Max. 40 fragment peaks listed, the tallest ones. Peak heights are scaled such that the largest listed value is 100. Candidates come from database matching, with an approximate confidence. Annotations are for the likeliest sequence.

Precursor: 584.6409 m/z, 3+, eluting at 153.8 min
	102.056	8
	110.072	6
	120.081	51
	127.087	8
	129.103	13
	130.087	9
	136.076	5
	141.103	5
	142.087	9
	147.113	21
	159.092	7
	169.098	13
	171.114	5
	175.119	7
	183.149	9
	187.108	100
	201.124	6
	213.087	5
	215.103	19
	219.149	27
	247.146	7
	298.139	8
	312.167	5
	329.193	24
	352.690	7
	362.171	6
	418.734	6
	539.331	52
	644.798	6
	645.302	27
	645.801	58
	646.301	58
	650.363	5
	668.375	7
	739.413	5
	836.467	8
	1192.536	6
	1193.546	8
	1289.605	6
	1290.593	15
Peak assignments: [(539.331, "y_5"), (329.193, "y_3"), (102.056, "immonium E"), (836.467, "y_8"), (668.375, "y_6"), (159.092, "immonium W"), (175.119, "y_1"), (418.734, "y_8²⁺"), (201.124, "b_2"), (650.363, "y_6-H2O"), (312.167, "y_3-NH3"), (739.413, "y_7")]
ID: LSWSQLGGSPAEPIPGR
Chance of being right: 0.90
Mods: none | Theoretical neutral mass: 1750.9002 Da | Matched intensity: 21% | Cleavages seen: 7 of 16 | Protein match: Basal cell adhesion molecule (BCAM, P50895) | Organism: Homo sapiens | Order taken from the database: L1-S2, W3-S9, P13-I14, P15-G16

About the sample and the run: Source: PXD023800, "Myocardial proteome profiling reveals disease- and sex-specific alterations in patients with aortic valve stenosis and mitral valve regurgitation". The origin of the sample is Homo sapiens. The sample: run type: pooled QC; method: Q Exactive HF-X, label-free data-dependent acquisition, unfractionated. Proteins were proteolysed with trypsin. Fragmentation by HCD.